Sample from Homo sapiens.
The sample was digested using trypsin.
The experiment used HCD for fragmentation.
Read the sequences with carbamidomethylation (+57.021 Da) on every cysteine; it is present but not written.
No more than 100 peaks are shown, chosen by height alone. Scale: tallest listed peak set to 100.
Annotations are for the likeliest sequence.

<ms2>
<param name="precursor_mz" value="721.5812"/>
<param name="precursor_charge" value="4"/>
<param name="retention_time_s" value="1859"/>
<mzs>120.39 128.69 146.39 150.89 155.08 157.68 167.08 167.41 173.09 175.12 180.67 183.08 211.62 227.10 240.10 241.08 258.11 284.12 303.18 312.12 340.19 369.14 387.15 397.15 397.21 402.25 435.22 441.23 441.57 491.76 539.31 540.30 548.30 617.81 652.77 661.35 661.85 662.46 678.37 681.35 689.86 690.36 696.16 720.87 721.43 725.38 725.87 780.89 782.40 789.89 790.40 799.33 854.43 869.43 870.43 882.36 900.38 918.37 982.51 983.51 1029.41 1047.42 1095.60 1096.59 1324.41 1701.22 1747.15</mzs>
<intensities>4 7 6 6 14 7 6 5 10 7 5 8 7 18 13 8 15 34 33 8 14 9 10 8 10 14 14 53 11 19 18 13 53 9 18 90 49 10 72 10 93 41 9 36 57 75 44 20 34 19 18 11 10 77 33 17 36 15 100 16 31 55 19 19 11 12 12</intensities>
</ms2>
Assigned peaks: y1 +R = 175.12 | y3 +GA = 303.18 | y4 +V = 402.25 | y5 +H = 539.31 | y7 +NE = 782.40 | y8 +S = 869.43 | y8 2+ = 435.22 | y9 +L = 982.51 | y9 2+ = 491.76 | y10 +I = 1095.60 | y10 2+ = 548.30 | y12 2+ +PE = 661.35 | y12 3+ = 441.23 | y13 2+ +G = 689.86 | y14 2+ +A = 725.38 | y15 2+ +E = 789.89 | y16 2+ +E = 854.43 | b8 = 918.37 | b9 +E = 1047.42 | b11 2+ +QE = 652.77 | y13-NH3 2+ = 681.35 | y15-H2O 2+ = 780.89 | b2-H2O = 183.08 | b3-H2O = 312.12 | b7-H2O = 799.33 | b8-H2O = 900.38 | b9-H2O = 1029.41 | a2 = 173.09 | internal GP = 155.08 | internal PE = 227.10 | internal EQ-H2O = 240.10 | internal EQ = 258.11 | internal GPE = 284.12 | internal PEI = 340.19 | internal GPEI = 397.21 | internal PEILS = 540.30 | y12 2+ isotope = 661.85 | y13 2+ isotope = 690.36 | y14 2+ isotope = 725.87 | y15 2+ isotope = 790.40 | y8 isotope = 870.43 | y9 isotope = 983.51
Potential peptides:
#1 EAEERDSTEQEEAGPEILSNEHVGAR via the M+1 peak	good
Mods: none
Formula: C116H184N36O50
Cleavages seen: 15 of 25
Source protein: Zinc finger E-box-binding homeobox 1 (ZEB1, P37275)
Neutral mass: 2882.296 Da (M+1 peak)
Stretches of unproven order: E1-T8, P15-E16, N20-E21, G24-A25